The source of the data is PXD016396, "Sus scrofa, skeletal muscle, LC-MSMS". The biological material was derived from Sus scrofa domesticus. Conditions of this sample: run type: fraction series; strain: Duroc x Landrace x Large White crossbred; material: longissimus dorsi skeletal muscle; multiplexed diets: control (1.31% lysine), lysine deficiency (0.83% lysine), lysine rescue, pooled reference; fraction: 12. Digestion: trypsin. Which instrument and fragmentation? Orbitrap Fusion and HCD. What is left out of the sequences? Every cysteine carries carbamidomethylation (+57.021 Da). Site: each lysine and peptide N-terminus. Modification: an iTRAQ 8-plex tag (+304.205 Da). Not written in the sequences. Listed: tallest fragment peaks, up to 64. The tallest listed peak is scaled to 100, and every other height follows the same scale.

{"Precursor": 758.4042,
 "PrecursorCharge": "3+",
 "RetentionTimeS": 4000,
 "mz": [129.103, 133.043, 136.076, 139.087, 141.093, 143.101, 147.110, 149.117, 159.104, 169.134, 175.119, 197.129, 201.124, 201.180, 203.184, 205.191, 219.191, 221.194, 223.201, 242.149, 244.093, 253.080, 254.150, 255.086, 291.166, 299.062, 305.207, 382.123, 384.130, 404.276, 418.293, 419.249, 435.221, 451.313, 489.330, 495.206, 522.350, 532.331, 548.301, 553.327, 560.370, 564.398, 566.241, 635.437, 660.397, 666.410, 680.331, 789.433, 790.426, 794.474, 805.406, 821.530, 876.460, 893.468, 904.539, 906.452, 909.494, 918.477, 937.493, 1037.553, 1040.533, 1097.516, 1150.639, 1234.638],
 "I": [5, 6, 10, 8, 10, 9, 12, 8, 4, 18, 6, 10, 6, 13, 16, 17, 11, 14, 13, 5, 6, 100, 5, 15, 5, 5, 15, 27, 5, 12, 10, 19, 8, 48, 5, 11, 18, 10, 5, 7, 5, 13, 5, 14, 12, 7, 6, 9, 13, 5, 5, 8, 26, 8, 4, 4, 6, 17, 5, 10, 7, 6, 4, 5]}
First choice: LAM[+15.9949]QEFMILPVGAETFR (confidence 0.90)
Protein's organism: Sus scrofa | Order not fixed by the main ion series: M3-E5, M7-L9, P10-V11, G12-F16
Peak labels:
y1	175.119
b1	418.293
b2	489.330
y6	680.331
y8	876.460
b5	893.468
b6	1040.533